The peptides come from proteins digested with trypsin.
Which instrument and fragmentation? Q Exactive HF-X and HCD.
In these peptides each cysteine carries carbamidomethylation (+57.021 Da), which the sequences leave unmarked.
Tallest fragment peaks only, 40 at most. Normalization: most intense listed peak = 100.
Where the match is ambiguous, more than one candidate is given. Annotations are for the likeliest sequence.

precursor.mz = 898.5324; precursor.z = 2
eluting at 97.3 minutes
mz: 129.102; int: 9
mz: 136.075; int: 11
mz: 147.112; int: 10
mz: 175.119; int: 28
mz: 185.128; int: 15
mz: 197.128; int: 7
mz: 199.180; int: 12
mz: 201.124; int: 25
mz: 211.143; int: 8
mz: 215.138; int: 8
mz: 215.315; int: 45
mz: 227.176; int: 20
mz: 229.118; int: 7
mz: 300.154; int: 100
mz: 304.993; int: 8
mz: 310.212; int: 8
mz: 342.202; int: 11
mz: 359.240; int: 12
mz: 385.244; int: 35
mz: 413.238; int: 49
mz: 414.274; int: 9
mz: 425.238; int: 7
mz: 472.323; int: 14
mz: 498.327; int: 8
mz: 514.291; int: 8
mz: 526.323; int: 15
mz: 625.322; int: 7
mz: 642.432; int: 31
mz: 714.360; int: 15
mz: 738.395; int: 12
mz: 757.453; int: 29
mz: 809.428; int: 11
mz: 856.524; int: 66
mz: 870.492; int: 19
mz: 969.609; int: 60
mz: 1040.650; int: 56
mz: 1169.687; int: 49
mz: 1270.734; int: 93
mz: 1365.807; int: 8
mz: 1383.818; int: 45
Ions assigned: no ion series assigned
Peptide candidates: no reliable match
Measured neutral mass: 1795.050 Da